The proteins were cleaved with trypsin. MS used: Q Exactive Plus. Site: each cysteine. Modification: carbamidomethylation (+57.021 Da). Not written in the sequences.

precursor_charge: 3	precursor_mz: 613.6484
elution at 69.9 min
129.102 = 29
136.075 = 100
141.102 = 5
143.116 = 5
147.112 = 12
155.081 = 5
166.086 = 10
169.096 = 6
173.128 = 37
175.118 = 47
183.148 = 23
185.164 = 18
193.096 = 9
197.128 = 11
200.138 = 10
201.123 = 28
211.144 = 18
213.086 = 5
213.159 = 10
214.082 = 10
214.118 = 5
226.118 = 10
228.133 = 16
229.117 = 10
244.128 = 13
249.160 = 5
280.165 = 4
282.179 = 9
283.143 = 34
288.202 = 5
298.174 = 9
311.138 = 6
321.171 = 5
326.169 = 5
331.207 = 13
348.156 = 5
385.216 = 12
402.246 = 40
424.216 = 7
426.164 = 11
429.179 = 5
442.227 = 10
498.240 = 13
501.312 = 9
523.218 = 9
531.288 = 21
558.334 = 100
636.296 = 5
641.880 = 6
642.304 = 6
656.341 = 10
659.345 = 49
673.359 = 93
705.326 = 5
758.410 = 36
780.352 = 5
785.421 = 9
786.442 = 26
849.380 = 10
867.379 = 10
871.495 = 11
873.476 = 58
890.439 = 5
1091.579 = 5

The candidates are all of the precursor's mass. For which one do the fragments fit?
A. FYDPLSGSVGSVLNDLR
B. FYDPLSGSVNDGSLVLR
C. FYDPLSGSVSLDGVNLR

C. Series b and y, matched ions: 9 for A, 9 for B and 14 for C.

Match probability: 99%
Assigned peaks: Imm-Y (136.08) | LS-CO internal (173.13) | y1 (175.12) | PL-CO internal (183.15) | NL-CO internal (200.14) | LS internal (201.12) | PL internal (211.14) | DP internal (213.09) | VN internal (214.12) | GSV-H2O internal (226.12) | NL internal (228.13) | LD internal (229.12) | GSV internal (244.13) | PLS-H2O internal (280.17) | a2 (283.14) | y2 (288.20) | PLS internal (298.17) | b2 (311.14) | DPL internal (326.17) | y3-NH3 (385.22) | y3 (402.25) | b3 (426.16) | PLSGS internal (442.23) | y4 (501.31) | b4 (523.22) | y5 (558.33) | b5 (636.30) | y6 (673.36) | b6-H2O (705.33) | b7 (780.35) | y7 (786.44) | b8-H2O (849.38) | b8 (867.38) | y8 (873.48)